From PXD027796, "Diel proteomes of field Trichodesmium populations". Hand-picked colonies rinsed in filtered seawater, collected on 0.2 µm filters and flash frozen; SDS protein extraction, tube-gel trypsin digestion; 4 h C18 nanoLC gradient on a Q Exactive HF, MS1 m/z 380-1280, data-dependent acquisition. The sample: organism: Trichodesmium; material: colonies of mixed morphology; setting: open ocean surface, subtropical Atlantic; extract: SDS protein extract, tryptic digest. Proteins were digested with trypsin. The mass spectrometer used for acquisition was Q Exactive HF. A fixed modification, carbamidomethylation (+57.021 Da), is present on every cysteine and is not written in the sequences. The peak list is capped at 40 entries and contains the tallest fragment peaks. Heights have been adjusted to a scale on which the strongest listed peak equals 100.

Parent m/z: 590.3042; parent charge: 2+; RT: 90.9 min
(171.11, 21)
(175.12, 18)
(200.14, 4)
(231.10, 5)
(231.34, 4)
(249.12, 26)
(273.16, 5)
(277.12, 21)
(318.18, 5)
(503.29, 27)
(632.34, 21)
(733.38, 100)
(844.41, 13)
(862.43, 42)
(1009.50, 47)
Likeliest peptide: AVFQTSELER, probability 75%; something unlisted, probability 25%
Precursor neutral mass: 1178.594 Da
Peak annotations:
- b2, 171.11
- y1, 175.12
- b3, 318.18
- y7-18, 844.41
- y7, 862.43
- y8, 1009.50